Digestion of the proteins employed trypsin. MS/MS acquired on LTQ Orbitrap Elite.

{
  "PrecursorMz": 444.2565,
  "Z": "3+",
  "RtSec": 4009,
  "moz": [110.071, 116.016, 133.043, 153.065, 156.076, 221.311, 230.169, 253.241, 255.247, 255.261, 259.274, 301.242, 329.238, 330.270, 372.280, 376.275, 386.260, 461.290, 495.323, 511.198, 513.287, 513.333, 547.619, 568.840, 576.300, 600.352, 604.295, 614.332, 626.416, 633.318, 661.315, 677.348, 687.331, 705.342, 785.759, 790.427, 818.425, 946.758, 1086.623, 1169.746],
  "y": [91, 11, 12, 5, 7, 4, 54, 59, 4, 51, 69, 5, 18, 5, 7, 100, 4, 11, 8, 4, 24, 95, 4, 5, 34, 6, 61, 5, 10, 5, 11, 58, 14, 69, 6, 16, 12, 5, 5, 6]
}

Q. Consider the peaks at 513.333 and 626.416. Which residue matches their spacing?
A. The interval measures 113.083 and matches leucine or isoleucine (L/I), residue mass 113.084.

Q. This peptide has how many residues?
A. Residues: 7.

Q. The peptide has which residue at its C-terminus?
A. K, that is, lysine.

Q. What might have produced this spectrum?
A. [TMT6plex]-VDC[Carbamidomethyl]TLHK[TMT6plex] (0.95)

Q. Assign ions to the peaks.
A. 376.275 is y1 | 513.333 is y2 | 626.416 is y3 | 329.238 is b1 | 604.295 is b3 | 705.342 is b4 | 818.425 is b5 | 495.323 is y2-18 | 687.331 is b4-18 | 301.242 is a1 | 576.300 is a3 | 677.348 is a4 | 790.427 is a5 | 110.071 is imm H | 133.043 is imm C(cam) | 230.169 is intact tag

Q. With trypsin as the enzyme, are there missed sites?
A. It has none.